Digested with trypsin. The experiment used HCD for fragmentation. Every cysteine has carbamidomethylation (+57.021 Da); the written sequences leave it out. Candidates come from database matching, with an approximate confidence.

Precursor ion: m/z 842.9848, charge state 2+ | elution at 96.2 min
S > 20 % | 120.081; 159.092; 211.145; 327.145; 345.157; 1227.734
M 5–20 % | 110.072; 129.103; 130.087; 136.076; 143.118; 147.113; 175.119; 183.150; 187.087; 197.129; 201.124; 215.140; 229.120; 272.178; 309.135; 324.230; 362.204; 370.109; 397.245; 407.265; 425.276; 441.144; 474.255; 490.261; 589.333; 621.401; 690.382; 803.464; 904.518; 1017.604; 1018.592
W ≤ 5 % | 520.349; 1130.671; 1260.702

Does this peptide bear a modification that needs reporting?
Negative.

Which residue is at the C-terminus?
Lysine, written K.

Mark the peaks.
147.113 (y_1), 362.204 (y_4), 490.261 (y_5), 589.333 (y_6), 690.382 (y_7), 803.464 (y_8), 904.518 (y_9), 1017.604 (y_10), 1130.671 (y_11), 1227.734 (y_12), 345.157 (b_3), 129.103 (y_1-18), 130.087 (y_1-17), 201.124 (y_2-17), 327.145 (b_3-18), 183.150 (int(IP-28)), 197.129 (int(LT-18)), 211.145 (int(IP)), 215.140 (int(LT)), 324.230 (int(IPI)), 425.276 (int(PILT)), 159.092 (imm(W))

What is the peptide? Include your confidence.
* GTWIPILTITVQGSAK	99%

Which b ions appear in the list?
b3.

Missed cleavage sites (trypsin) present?
No missed cleavages.

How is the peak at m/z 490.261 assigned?
For m/z 490.261, the assignment is y_5: the last 5 residues (QGSAK), charge 1+.

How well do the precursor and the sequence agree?
Against the calculated m/z of 842.9853, the error is -0.5 ppm.